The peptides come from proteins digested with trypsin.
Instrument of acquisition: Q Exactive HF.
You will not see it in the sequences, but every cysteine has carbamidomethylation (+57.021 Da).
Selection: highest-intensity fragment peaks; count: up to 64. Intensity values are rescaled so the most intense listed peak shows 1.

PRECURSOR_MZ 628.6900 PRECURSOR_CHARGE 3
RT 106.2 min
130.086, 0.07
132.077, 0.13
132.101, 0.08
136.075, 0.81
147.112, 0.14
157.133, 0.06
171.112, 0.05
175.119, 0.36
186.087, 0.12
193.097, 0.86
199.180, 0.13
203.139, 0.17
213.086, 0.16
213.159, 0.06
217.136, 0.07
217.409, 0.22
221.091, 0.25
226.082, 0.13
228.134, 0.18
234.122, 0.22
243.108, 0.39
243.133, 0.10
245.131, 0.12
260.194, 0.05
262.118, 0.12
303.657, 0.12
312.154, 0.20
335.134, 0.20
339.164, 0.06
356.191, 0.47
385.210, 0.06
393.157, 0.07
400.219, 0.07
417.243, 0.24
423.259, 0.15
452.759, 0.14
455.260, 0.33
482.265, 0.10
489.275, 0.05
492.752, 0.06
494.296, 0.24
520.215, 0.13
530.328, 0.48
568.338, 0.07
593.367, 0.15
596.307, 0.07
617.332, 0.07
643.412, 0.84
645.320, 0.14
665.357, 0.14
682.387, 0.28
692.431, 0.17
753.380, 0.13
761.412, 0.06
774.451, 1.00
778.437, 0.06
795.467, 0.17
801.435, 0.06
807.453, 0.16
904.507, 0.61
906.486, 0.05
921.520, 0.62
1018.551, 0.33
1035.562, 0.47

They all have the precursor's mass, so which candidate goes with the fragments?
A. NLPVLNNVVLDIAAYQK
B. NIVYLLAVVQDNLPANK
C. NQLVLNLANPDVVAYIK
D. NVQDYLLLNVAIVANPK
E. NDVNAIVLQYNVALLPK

C = NQLVLNLANPDVVAYIK. Matched b and y ions per candidate: 3 for A, 2 for B, 16 for C, 1 for D and 1 for E.

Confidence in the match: confident
Fragment matches: 136.08 -> imm. Y, 904.51 -> y8, 356.19 -> b3, 243.11 -> b2, 1018.55 -> y9, 455.26 -> b4, 682.39 -> b6, 494.30 -> y4, 312.15 -> internal PDV, 692.43 -> y6, 795.47 -> b7, 807.45 -> y7, 423.26 -> y3, 593.37 -> y5, 665.36 -> b6-NH3, 452.76 -> y8++, 147.11 -> y1, 645.32 -> internal PDVVAY, 226.08 -> b2-NH3, 568.34 -> b5, 130.09 -> y1-NH3, 339.16 -> b3-NH3, 778.44 -> b7-NH3, 260.19 -> y2